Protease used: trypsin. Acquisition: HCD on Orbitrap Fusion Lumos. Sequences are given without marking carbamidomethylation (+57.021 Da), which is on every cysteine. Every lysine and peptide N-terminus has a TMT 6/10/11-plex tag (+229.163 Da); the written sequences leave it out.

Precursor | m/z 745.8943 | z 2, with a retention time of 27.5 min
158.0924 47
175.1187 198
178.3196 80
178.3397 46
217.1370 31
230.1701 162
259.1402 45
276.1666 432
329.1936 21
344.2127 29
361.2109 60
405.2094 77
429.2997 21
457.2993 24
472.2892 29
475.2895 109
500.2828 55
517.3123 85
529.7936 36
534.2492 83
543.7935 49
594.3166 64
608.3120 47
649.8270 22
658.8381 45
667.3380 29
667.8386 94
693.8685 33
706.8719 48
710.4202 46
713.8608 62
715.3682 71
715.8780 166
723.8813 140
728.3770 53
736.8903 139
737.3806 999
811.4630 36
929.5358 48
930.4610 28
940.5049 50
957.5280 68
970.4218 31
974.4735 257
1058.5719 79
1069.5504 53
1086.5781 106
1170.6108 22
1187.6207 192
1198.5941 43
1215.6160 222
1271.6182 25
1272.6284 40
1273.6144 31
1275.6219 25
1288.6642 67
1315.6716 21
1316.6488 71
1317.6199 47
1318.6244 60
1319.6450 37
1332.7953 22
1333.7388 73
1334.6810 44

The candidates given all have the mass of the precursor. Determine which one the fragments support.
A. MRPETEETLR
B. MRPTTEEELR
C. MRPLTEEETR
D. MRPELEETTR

C, sequence MRPLTEEETR. Compare the matched b and y ions: 6 for A, 6 for B, 14 for C and 9 for D.

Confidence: very strong
Assigned peaks: 158.0924: y1-NH3, 175.1187: y1, 230.1701: intact tag, 259.1402: y2-NH3, 276.1666: y2, 361.2109: b1, 405.2094: y3, 500.2828: b2-NH3, 517.3123: b2, 534.2492: y4, 543.7935: b7++, 608.3120: b8++, 649.8270: b9-H2O++, 658.8381: b9++, 710.4202: b4-NH3, 736.8903: precursor-H2O++, 737.3806: precursor-NH3++, 811.4630: b5-NH3, 929.5358: a6, 940.5049: b6-NH3, 957.5280: b6, 974.4735: y8, 1069.5504: b7-NH3, 1086.5781: b7, 1187.6207: a8, 1198.5941: b8-NH3, 1215.6160: b8, 1316.6488: b9